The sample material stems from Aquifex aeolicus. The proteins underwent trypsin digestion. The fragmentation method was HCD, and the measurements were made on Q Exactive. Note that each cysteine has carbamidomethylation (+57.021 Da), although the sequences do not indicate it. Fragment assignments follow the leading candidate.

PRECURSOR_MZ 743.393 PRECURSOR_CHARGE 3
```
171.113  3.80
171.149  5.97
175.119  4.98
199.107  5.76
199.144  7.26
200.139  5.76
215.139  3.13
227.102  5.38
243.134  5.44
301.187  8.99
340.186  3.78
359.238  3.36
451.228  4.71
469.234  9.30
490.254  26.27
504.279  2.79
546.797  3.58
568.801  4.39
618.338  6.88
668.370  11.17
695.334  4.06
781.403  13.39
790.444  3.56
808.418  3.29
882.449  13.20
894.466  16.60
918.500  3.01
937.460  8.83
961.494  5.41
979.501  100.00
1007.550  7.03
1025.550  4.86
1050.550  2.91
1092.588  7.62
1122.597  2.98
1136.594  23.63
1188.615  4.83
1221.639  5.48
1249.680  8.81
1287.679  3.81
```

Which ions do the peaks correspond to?
y8 at 979.501; y8^2 at 490.254; b12 at 1136.594; b10 at 894.466; y6 at 781.403; y7 at 882.449; b8 at 668.370; b13 at 1249.680; y9 at 1092.588; b11 at 1007.550; y5 at 618.338; PT internal at 199.107; b2 at 200.139; y10 at 1221.639; EL internal at 243.134; y8-H2O at 961.494; PE internal at 227.102; y1 at 175.119; b6-NH3 at 451.228; b12^2 at 568.801; VA internal at 171.113; LPE internal at 340.186; y9^2 at 546.797; y3 at 359.238; EL-CO internal at 215.139; b11^2 at 504.279

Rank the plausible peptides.
AKPGGGSLPELELPTYCVAIR
Reliability: 99%

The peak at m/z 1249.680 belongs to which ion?
m/z: 1249.680 | Ion: b13 | Description: the first 13 residues (AKPGGGSLPELEL), charge 1+

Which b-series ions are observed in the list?
b2, b8, b10, b11, b12 and b13.

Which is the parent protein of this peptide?
L-seryl-tRNA(Sec) selenium transferase (selA, O67140), residues 378 to 398.

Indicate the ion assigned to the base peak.
The ion at m/z 979.501 is y8, corresponding to the last 8 residues (PTYCVAIR), charge 1+.